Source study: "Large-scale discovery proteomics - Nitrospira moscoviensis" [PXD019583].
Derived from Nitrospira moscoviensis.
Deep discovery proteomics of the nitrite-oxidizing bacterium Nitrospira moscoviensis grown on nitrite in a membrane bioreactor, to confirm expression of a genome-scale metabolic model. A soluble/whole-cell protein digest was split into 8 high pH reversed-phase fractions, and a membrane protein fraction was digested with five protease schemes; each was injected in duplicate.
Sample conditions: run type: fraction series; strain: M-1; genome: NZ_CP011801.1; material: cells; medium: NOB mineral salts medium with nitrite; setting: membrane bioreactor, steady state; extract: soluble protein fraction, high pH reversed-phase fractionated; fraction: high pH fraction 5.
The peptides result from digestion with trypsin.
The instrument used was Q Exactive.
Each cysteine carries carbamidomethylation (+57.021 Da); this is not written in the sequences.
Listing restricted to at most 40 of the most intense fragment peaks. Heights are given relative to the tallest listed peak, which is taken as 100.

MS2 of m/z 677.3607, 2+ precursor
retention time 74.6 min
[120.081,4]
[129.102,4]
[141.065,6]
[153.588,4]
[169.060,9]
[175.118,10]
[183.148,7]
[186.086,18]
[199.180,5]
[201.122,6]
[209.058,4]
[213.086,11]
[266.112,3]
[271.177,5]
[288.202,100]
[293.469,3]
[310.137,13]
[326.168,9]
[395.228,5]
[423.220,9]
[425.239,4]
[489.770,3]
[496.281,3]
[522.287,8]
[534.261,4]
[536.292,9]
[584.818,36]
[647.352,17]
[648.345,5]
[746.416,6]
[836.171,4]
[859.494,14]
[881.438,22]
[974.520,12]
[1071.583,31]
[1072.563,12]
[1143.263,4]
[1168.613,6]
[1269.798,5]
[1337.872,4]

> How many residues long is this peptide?
A total of 12 residues.

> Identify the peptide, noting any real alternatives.
#1 ANPPDLVLMDIR (prob. 99%)

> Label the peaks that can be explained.
169.060  b2-NH3
175.118  y1
186.086  b2
213.086  internal PD
266.112  b3-NH3
271.177  y2-NH3
288.202  y2
310.137  internal PPD
326.168  internal PDL
423.220  internal PPDL
425.239  internal PDLV
522.287  internal PPDLV
534.261  y4
536.292  y9++
584.818  y10++
647.352  y5
746.416  y6
859.494  y7
974.520  y8
1071.583  y9
1168.613  y10